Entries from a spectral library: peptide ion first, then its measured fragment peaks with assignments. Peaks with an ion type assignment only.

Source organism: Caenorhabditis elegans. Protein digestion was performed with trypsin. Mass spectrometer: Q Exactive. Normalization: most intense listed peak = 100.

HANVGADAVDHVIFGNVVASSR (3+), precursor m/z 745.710
175.119 6 y1
181.108 8 a2
209.103 53 b2
323.145 6 b3
420.219 10 y4
519.285 11 y5
544.249 84 b11^2
584.779 8 b12-H2O^2
593.782 54 b12^2
650.318 9 b13^2
665.304 9 b7
789.420 38 y8
835.404 23 b9
907.450 12 y18^2
936.489 86 y9
950.430 61 b10
1014.013 18 y20^2
1014.516 35 y20^2 13C
1049.570 100 y10
1148.630 28 y11
Confidence: 99%

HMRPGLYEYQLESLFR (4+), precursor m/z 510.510
173.128 15 internal SL-CO
175.118 31 y1
201.123 17 internal SL
305.161 8 y2-NH3
322.186 20 y2
428.213 13 b7^2
435.270 8 y3
492.739 100 b8^2
522.303 68 y4
560.268 14 internal PGLYE
574.268 37 b9^2
638.298 32 b10^2
651.345 53 y5
692.370 8 b6
764.430 31 y6
855.437 4 b7
984.473 26 b8
Confidence: 99%